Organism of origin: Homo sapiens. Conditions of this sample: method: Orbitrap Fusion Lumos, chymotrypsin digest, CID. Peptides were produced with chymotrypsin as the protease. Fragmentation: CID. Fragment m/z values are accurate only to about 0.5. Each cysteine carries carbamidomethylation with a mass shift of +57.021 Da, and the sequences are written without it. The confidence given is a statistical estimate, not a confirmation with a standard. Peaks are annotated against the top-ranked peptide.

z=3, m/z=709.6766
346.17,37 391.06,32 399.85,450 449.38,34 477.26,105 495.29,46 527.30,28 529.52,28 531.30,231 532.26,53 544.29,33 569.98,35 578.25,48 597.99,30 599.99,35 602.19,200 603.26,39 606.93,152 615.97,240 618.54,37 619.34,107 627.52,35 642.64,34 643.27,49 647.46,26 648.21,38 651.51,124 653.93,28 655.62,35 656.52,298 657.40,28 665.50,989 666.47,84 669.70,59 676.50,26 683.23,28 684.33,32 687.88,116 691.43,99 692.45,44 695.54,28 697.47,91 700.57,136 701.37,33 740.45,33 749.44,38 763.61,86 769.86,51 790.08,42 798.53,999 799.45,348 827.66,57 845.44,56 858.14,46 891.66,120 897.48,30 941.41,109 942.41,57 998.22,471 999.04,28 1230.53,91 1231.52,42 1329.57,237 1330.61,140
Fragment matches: 798.53 = y8+; 665.50 = b12++; 998.22 = b19++; 399.85 = y8++; 656.52 = b12-H2O++; 615.97 = b11++; 1329.57 = b12+; 531.30 = y5+; 602.19 = y6+; 606.93 = b11-H2O++; 1330.61 = b12+ isotope; 891.66 = b17++; 1230.53 = b11+; 763.61 = b14++; 827.66 = b16++; 532.26 = y5+ isotope; 1231.52 = b11+ isotope; 603.26 = y6+ isotope; 346.17 = y3+; 449.38 = y9++; 684.33 = y7-NH3+; 897.48 = y9+
Match: SLELSDHSETMVPVAGQGRN [90%]
Chemical formula: C87H143N27O33S | Precursor error: +0.8 ppm | Explained intensity: 67% | Cleavages seen: 7 of 19 | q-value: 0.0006 | Taxon: Homo sapiens | Measured neutral mass: 2126.008 Da | Order taken from the database: S1-M11, P13-V14, G18-R19